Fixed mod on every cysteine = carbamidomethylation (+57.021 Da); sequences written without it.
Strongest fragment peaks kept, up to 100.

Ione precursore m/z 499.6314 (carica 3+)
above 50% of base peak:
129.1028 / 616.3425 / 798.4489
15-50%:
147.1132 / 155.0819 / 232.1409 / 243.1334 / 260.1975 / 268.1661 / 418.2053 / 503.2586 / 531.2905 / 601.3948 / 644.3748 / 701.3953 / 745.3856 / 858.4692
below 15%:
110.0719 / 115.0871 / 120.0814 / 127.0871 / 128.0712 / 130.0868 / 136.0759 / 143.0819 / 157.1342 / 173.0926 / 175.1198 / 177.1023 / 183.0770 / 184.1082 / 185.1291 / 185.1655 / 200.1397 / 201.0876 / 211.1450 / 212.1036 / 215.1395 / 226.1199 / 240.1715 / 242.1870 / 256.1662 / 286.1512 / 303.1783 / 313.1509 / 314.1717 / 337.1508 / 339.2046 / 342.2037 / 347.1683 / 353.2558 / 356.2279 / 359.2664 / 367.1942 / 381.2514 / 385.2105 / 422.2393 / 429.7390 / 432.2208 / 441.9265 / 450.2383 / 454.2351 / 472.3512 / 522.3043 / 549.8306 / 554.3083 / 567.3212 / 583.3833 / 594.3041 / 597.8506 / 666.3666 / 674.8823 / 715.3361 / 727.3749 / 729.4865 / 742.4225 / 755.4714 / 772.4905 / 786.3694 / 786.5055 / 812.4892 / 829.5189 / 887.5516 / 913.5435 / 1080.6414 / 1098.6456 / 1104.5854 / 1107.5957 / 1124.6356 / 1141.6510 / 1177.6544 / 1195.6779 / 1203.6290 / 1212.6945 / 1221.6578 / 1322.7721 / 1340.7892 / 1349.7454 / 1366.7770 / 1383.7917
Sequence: IKNPNTGK(carb)EIIVK (0.85) / something else (0.15)
Chemical formula: C66H117N19O20
Theoretical neutral mass: 1495.8722 Da
Mass error: +0.1 ppm
Matched intensity: 22%
Bonds covered: 10 of 12
Observed mass: 1495.872 Da
Order taken from the database: P4-N5, I11-V12
Peak assignments: 147.1132 is y1, 359.2664 is y3, 472.3512 is y4, 601.3948 is y5, 772.4905 is y6, 829.5189 is y7, 1141.6510 is y10, 1383.7917 is y12, 242.1870 is b2, 356.2279 is b3, 567.3212 is b5, 129.1028 is y1-H2O, 130.0868 is y1-NH3, 583.3833 is y5-H2O, 755.4714 is y6-NH3, 812.4892 is y7-NH3, 913.5435 is y8-NH3, 1124.6356 is y10-NH3, 1366.7770 is y12-NH3, 339.2046 is b3-NH3

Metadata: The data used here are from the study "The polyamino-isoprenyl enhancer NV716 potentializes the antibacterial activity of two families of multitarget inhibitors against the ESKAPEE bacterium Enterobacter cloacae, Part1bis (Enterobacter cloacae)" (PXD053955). Sample: Enterobacter cloacae. The sample: strain: ATCC 23355; material: cell lysate; extract: streptavidin enrichment of click-labelled proteins. The proteins were cleaved with trypsin. Data acquired on Q Exactive Plus. Where isotope peaks gave a fragment's charge, it was converted to its singly charged m/z.